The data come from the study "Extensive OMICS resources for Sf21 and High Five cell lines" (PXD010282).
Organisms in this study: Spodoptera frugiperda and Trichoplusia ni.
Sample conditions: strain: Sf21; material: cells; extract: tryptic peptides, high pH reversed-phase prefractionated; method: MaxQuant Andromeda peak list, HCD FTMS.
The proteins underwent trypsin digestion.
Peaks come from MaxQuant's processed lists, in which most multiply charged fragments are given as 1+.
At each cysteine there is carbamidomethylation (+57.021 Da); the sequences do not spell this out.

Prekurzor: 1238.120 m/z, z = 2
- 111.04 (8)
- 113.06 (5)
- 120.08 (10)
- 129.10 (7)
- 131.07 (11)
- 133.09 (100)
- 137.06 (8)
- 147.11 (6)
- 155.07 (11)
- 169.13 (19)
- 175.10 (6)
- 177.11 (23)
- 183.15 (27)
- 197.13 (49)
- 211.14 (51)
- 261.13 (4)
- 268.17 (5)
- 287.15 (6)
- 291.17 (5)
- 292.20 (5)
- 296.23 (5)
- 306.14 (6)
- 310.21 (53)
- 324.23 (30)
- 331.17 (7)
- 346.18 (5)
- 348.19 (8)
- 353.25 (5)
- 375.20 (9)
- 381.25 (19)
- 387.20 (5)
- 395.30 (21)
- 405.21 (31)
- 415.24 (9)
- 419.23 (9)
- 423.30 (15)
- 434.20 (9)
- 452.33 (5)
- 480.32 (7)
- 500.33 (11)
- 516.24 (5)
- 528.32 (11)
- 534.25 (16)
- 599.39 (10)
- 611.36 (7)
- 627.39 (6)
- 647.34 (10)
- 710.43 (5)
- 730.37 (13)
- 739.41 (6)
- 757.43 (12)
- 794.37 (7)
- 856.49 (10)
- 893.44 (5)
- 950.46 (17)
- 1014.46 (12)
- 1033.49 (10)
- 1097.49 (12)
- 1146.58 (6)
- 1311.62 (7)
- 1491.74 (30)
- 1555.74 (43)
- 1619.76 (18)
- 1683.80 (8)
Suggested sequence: VPLIGFTGAPFTLM(ox)GYM(ox)IEGGGSK, probability 0.99
Formula: C113H175N25O33S2; Cleavages seen: 14 of 23; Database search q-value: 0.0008; Neutral mass: 2474.225 Da; Order not fixed by the main ion series: V1-P2, T7-A9, P10-M14, G15-Y16, G22-S23
Annotated peaks:
- 111.04 (8) n/a
- 113.06 (5) n/a
- 120.08 (10) immonium F
- 129.10 (7) y1-H2O
- 131.07 (11) n/a
- 133.09 (100) n/a
- 137.06 (8) n/a
- 147.11 (6) y1
- 155.07 (11) n/a
- 169.13 (19) a2
- 175.10 (6) n/a
- 177.11 (23) n/a
- 183.15 (27) n/a
- 197.13 (49) b2
- 211.14 (51) n/a
- 261.13 (4) n/a
- 268.17 (5) n/a
- 287.15 (6) n/a
- 291.17 (5) y3
- 292.20 (5) b3-H2O
- 296.23 (5) n/a
- 306.14 (6) internal-GFT
- 310.21 (53) b3
- 324.23 (30) internal-PLI
- 331.17 (7) n/a
- 346.18 (5) internal-PFT
- 348.19 (8) y4
- 353.25 (5) n/a
- 375.20 (9) n/a
- 381.25 (19) internal-PLIG
- 387.20 (5) y5-H2O
- 395.30 (21) a4
- 405.21 (31) y5
- 415.24 (9) n/a
- 419.23 (9) internal-IGFT
- 423.30 (15) b4
- 434.20 (9) n/a
- 452.33 (5) n/a
- 480.32 (7) b5
- 500.33 (11) n/a
- 516.24 (5) y6-H2O
- 528.32 (11) internal-PLIGF
- 534.25 (16) y6
- 599.39 (10) a6
- 611.36 (7) n/a
- 627.39 (6) b6
- 647.34 (10) y7
- 710.43 (5) b7-H2O
- 730.37 (13) y8-CH4SO
- 739.41 (6) n/a
- 757.43 (12) n/a
- 794.37 (7) y8
- 856.49 (10) b9
- 893.44 (5) y9-CH4SO
- 950.46 (17) y10-CH4SO
- 1014.46 (12) y10
- 1033.49 (10) n/a
- 1097.49 (12) y11-CH4SO
- 1146.58 (6) n/a
- 1311.62 (7) y13-CH4SO
- 1491.74 (30) n/a
- 1555.74 (43) y15-CH4SO
- 1619.76 (18) n/a
- 1683.80 (8) y17-CH4SO